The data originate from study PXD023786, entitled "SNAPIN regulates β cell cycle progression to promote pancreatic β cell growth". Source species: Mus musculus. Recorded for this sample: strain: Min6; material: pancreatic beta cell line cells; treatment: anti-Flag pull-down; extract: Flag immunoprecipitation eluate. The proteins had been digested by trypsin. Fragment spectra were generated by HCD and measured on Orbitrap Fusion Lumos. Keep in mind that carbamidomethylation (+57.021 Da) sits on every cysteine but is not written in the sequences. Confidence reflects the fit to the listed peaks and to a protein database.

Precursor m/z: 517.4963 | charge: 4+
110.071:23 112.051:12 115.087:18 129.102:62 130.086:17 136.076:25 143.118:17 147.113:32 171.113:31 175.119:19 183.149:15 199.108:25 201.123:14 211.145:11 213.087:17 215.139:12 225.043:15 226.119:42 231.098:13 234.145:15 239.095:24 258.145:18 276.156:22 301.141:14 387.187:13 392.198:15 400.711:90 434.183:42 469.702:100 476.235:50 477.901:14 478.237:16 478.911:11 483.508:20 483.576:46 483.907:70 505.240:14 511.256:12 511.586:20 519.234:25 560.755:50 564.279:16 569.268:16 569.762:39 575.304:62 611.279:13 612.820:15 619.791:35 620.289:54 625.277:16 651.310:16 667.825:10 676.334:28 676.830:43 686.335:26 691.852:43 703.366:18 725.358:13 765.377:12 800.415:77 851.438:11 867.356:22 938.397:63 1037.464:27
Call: KGHEENGDAVTEPQVAEEK
Confidence: 0.99
Modified residues: none | Share of listed intensity explained: 58% | Cleavages seen: 10 of 18 | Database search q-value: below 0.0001 | Order taken from the database: K1-D8, A16-E17
Fragment annotation: [(110.071, "imm H"), (129.102, "y1-H2O"), (130.086, "y1-NH3"), (143.118, "int AV-CO"), (147.113, "y1"), (171.113, "int AV"), (201.123, "int VT"), (213.087, "int TE-H2O"), (226.119, "int PQ"), (231.098, "int TE"), (258.145, "y2-H2O"), (276.156, "y2"), (387.187, "y3-H2O"), (392.198, "y7-NH3^2"), (400.711, "y7^2"), (434.183, "b8^2"), (469.702, "b9^2"), (476.235, "y4"), (519.234, "b10^2"), (560.755, "b11-H2O^2"), (569.762, "b11^2"), (575.304, "y5"), (625.277, "b12-H2O^2"), (686.335, "y6-NH3"), (703.366, "y6"), (800.415, "y7"), (867.356, "b8"), (938.397, "b9"), (1037.464, "b10")]